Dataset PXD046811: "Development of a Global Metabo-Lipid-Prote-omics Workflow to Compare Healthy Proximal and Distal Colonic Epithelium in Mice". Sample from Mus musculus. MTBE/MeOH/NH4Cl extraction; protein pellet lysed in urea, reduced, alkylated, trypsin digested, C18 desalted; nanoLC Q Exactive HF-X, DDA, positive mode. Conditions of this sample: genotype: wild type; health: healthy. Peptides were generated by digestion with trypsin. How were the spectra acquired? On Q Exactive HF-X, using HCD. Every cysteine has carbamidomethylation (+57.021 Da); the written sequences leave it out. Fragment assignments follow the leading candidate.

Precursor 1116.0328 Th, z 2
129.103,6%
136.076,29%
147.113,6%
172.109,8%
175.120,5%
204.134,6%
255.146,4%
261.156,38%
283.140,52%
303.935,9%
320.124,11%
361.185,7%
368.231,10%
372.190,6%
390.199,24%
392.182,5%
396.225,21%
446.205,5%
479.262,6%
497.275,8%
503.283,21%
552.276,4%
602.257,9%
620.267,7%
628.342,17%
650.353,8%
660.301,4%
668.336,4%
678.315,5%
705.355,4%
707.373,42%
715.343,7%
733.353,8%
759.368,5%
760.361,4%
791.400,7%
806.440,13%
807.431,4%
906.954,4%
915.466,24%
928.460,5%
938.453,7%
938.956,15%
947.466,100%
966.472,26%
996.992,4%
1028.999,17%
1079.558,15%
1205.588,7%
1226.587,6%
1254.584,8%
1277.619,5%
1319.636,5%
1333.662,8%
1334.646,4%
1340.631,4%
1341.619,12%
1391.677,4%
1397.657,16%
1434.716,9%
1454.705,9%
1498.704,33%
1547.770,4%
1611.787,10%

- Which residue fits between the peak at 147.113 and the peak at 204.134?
  Delta = 57.021; match: glycine (G) (residue mass 57.021).

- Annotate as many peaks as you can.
  147.11 = y1, 204.13 = y2, 261.16 = y3, 390.20 = y4, 503.28 = y5, 650.35 = y6, 707.37 = y7, 806.44 = y8, 966.47 = y9, 1079.56 = y10, 1226.59 = y11, 1340.63 = y12, 1397.66 = y13, 1498.70 = y14, 1611.79 = y15, 947.47 = y18²⁺, 1029.00 = y19²⁺, 620.27 = b6, 733.35 = b7, 129.10 = y1-H2O, 372.19 = y4-H2O, 1333.66 = y13-CH4SO, 915.47 = y18-CH4SO²⁺, 938.45 = y18-H2O²⁺, 938.96 = y18-NH3²⁺, 996.99 = y19-CH4SO²⁺, 320.12 = b3-H2O, 602.26 = b6-H2O, 715.34 = b7-H2O, 705.36 = a7, 283.14 = int. PGQ, 396.23 = int. PGQI, 446.21 = int. YPGQ, 497.28 = int. PGQIT, 136.08 = immonium Y

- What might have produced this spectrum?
  1. SSYPGQITGNM(+15.99)ICVGFLEGGK, 99%
Further peaks fit a co-eluting peptide: DLYANNVLSGGTTMYPGIADR [z=2] - 175.12 = y1, 361.19 = y3, 392.18 = b3, 628.34 = y6, 791.40 = y7, 1205.59 = b12